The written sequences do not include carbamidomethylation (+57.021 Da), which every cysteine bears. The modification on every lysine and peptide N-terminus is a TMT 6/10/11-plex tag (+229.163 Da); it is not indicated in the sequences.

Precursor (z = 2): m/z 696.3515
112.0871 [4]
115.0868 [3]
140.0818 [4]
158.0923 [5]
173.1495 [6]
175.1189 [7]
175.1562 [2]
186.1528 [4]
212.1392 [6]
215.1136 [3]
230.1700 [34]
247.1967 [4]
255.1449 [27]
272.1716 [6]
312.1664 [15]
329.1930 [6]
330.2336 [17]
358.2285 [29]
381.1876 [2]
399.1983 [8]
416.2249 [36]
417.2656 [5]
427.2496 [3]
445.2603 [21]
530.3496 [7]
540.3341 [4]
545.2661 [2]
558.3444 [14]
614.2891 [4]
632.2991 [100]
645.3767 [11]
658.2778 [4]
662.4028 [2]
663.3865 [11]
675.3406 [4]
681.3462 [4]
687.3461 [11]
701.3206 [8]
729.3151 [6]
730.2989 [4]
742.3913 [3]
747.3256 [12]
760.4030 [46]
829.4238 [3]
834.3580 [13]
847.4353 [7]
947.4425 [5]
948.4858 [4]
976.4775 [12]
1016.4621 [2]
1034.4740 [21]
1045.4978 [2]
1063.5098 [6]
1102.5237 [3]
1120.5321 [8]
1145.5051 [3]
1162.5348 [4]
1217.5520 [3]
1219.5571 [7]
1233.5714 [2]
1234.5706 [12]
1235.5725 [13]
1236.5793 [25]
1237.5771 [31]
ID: QSISN(+0.98)SESGPR
Assignment confidence: 99%
PTMs: deamidation on N5
Error: -0.5 ppm
Explained intensity: 76%
Cleavages seen: 10 of 10
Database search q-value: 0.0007
Measured neutral mass: 1390.688 Da
Order taken from the database: none
Peak assignments:
112.0871	Imm-R-NH3
158.0923	y1-NH3
175.1189	y1
230.1700	intact tag
255.1449	y2-NH3
272.1716	y2
312.1664	y3-NH3
329.1930	y3
330.2336	a1
358.2285	b1
399.1983	y4-NH3
416.2249	y4
417.2656	a2
427.2496	b2-H2O
445.2603	b2
530.3496	a3
540.3341	b3-H2O
545.2661	y5
558.3444	b3
614.2891	y6-H2O
632.2991	y6
645.3767	b4
687.3461	precursor-H2O++
729.3151	y7-H2O
730.2989	y7-NH3
742.3913	b5-H2O
747.3256	y7
760.4030	b5
829.4238	b6-H2O
834.3580	y8
847.4353	b6
947.4425	y9
948.4858	a7
976.4775	b7
1016.4621	y10-H2O
1034.4740	y10
1045.4978	b8-H2O
1063.5098	b8
1102.5237	b9-H2O
1120.5321	b9

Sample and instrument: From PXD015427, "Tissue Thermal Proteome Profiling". The specimen is from Rattus norvegicus. Protein cleavage by trypsin. The spectra come from Q Exactive, and fragmentation was by HCD.